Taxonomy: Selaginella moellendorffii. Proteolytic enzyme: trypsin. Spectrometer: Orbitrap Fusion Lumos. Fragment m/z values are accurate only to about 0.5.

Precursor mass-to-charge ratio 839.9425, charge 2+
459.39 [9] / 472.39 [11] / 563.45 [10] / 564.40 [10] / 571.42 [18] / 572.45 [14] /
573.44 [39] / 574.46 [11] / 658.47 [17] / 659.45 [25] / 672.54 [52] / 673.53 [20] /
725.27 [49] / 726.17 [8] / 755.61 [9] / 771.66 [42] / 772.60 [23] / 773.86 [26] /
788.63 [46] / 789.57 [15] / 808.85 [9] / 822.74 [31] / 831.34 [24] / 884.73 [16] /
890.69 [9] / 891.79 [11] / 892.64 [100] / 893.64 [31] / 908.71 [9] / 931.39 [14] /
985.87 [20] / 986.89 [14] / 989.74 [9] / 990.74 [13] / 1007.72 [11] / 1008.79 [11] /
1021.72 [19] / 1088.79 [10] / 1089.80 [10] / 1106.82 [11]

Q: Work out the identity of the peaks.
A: 459.39 is y4, 573.44 is y5 +N, 672.54 is y6 +V, 771.66 is y7 +V, 884.73 is y8 +L, 985.87 is y9 +T, 908.71 is b8, 1007.72 is b9 +V, 1106.82 is b10 +V, 890.69 is b8-H2O, 989.74 is b9-H2O, 990.74 is b9-NH3, 1088.79 is b10-H2O, 1089.80 is b10-NH3, 831.34 is parent-H2O^2+, 574.46 is y5 isotope, 673.53 is y6 isotope, 772.60 is y7 isotope, 986.89 is y9 isotope

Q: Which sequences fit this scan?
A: YSLSNETLVVNGVQR, probability 99%